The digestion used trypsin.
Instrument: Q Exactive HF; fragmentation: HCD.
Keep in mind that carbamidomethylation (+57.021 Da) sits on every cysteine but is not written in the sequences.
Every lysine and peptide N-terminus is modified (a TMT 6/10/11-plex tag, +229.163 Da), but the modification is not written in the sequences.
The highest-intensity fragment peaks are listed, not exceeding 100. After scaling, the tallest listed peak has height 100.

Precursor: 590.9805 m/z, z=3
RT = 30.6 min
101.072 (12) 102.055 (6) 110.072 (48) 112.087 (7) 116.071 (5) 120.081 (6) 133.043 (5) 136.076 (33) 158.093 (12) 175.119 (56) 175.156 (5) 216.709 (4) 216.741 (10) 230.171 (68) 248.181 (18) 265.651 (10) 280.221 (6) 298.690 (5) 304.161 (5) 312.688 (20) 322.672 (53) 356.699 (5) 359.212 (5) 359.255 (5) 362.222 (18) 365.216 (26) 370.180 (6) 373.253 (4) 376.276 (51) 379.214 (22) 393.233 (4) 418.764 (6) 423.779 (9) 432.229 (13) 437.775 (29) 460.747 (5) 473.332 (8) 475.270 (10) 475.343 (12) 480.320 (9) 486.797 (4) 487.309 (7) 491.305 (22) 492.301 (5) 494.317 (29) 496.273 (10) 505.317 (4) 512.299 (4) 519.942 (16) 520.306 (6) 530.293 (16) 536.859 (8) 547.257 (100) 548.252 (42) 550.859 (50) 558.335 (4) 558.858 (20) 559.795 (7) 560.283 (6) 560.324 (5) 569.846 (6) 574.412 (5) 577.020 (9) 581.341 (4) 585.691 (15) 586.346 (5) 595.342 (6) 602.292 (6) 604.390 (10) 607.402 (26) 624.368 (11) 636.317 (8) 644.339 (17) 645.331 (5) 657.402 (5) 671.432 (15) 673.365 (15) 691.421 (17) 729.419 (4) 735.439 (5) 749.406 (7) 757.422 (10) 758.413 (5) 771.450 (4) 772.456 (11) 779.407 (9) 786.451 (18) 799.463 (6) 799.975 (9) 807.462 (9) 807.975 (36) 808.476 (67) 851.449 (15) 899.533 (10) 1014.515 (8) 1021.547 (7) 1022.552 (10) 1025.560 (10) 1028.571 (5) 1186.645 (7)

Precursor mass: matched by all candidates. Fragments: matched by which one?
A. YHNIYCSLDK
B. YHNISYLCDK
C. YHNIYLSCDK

A

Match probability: 99%
Fragment annotation:
110.072  immonium H
133.043  immonium C(cam)
136.076  immonium Y
230.171  intact tag
265.651  b2(2+)
322.672  b3(2+)
376.276  y1
379.214  b4(2+)
393.233  b1
460.747  b5(2+)
491.305  y2
530.293  b2
604.390  y3
644.339  b3
691.421  y4
757.422  b4
851.449  y5
1014.515  y6
Probably mixed in: KGTELLLQQER (3+), giving y1 175.119, y2 304.161, y4 560.283, y5 673.365, y6 786.451, y7 899.533, y8 1028.571, y10 1186.645